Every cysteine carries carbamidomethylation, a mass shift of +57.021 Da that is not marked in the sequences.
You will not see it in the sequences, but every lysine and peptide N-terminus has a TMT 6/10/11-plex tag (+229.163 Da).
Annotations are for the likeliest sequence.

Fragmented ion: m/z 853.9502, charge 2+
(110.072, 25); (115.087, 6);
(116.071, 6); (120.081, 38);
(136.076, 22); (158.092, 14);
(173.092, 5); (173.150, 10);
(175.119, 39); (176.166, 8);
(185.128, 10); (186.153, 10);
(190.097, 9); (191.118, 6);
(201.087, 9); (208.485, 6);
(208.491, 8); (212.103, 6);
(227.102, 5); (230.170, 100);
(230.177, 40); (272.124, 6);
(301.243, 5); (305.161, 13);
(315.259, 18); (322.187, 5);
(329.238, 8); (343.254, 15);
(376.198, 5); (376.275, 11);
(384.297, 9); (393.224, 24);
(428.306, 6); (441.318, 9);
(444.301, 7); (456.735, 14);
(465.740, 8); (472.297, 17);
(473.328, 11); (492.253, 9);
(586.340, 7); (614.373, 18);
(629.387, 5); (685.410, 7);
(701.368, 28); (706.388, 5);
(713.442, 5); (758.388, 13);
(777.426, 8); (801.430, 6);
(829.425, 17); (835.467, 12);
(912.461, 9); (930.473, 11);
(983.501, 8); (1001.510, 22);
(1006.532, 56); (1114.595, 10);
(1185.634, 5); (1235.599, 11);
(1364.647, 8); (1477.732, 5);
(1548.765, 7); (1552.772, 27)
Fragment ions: {"120.081": "Imm-F", "158.092": "y1-NH3", "173.092": "AT internal", "175.119": "y1", "185.128": "AL internal", "201.087": "AE internal", "230.170": "cleaved tag", "272.124": "AEA internal", "305.161": "y2-NH3", "315.259": "a1", "322.187": "y2", "343.254": "b1", "376.198": "y3-NH3", "393.224": "y3", "444.301": "a2", "472.297": "b2", "586.340": "b3", "701.368": "b4", "706.388": "y6", "758.388": "b5", "777.426": "y7", "801.430": "a6", "829.425": "b6", "912.461": "b7-H2O", "930.473": "b7", "983.501": "b8-H2O", "1001.510": "b8", "1006.532": "y10", "1114.595": "b9", "1185.634": "b10", "1235.599": "y12", "1364.647": "y13"}
Candidates:
1) LENDGATALAEAFR (0.99)
PTMs: only the fixed ones; Precursor mass error: +1.2 ppm; Intensity explained: 62%; Bond coverage: 13 of 13; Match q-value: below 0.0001; Protein: Ran GTPase-activating protein 1 (RANGAP1, P46060); Taxon: Homo sapiens

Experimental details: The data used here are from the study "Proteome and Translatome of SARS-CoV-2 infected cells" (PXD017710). The sample analysed here came from Homo sapiens. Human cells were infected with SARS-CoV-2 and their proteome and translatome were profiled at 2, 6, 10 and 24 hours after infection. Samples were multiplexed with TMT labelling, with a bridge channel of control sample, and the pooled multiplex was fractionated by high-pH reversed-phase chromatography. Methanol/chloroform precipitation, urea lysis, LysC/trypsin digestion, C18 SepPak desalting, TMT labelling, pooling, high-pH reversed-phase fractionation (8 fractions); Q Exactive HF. Experimental condition: run type: fraction series; material: cells; fraction: 3. The enzyme used for digestion was trypsin. Which instrument and fragmentation? Q Exactive HF and HCD.